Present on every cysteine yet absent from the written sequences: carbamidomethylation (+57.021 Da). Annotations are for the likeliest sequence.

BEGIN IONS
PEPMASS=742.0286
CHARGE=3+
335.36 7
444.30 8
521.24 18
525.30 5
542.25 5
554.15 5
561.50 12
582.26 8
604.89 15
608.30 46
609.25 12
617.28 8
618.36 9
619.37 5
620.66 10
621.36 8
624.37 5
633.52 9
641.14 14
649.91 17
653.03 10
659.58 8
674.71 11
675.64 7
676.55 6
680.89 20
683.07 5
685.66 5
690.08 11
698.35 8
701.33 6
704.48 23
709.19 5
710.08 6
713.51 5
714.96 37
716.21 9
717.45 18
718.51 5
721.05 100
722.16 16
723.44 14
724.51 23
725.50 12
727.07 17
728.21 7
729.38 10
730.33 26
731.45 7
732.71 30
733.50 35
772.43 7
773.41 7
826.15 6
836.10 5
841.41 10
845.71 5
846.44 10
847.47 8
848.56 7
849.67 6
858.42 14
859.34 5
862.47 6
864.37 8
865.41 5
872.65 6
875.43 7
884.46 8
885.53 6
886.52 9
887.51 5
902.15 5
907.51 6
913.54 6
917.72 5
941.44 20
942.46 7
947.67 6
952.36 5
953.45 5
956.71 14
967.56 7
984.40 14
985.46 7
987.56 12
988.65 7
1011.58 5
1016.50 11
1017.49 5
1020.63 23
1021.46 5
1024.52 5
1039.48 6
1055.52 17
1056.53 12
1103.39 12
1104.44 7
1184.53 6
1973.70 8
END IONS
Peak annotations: 554.15: y4, 561.50: b11++, 604.89: b12++, 620.66: y10++, 633.52: b13++, 680.89: b14-H2O++ or y18+++, 690.08: b14++, 704.48: y19+++, 717.45: y5, 718.51: y5 iso1, 727.07: y12++, 772.43: b8, 836.10: b16++, 846.44: y6, 886.52: b17++, 941.44: y7-H2O, 942.46: y7-H2O iso1, 956.71: y16++, 984.40: b10, 985.46: b10 iso1, 1016.50: y8 or b19-H2O++, 1020.63: y18++, 1103.39: y9, 1104.44: y9 iso1
Match: IAGASEKDIVHSGLEYTMM(ox)R
Confidence: tentative, 55%
Other contenders: IAGASEKDIVHSGLEYTM(ox)MR (tentative, 40%)
Precursor neutral mass: 2223.064 Da

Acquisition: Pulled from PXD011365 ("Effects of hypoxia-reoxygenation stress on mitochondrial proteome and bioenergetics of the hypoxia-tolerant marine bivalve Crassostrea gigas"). Species: Magallana gigas. Conditions of this sample: material: gill mitochondria; extract: phosphoprotein-enriched mitochondrial proteins. Digested with trypsin. Low-resolution MS/MS; allow 0.5 m/z on fragment masses.